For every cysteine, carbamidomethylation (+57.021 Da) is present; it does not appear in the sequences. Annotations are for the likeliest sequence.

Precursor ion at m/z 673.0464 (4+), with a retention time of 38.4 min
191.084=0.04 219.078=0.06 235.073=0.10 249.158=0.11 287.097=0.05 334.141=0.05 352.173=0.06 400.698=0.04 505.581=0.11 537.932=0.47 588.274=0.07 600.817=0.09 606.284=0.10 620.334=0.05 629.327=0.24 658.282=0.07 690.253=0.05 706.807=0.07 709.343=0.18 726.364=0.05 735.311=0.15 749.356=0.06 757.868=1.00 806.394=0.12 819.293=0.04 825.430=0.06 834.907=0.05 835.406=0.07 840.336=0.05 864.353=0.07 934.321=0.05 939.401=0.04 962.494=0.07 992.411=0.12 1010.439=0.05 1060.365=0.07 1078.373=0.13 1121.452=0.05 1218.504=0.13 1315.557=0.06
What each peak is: 600.817: y10++; 629.327: y11++; 709.343: y12++; 757.868: y13++; 505.581: y13+++; 806.394: y14++; 537.932: y14+++; 834.907: y15++; 690.253: b6+; 819.293: b7+; 934.321: b8+; 1078.373: b10+; 749.356: y13-NH3++; 1060.365: b10-H2O+; 835.406: y15++ isotope
Proposed peptides:
  DSDKEDEDSGPPCGPISTNERVER: 0.90
Mass error: -0.2 ppm | Share of listed intensity explained: 61% | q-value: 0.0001 | Source protein: Proteasome activator complex subunit 1 (PSME1, A0A671VJV3) | Position in protein: 114-137 | Protein's organism: Sparus aurata | Residues whose order the peaks leave open: D1-D6, P15-R24

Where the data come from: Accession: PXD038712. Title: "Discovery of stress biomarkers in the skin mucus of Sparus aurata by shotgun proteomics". The analysed material came from Sparus aurata. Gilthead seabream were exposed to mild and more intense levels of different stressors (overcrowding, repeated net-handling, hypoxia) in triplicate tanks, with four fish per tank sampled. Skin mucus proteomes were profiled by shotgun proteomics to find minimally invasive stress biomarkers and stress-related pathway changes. Experimental condition: material: skin mucus; treatment: hypoxia. Protein digestion was performed with trypsin. Spectra from Q Exactive.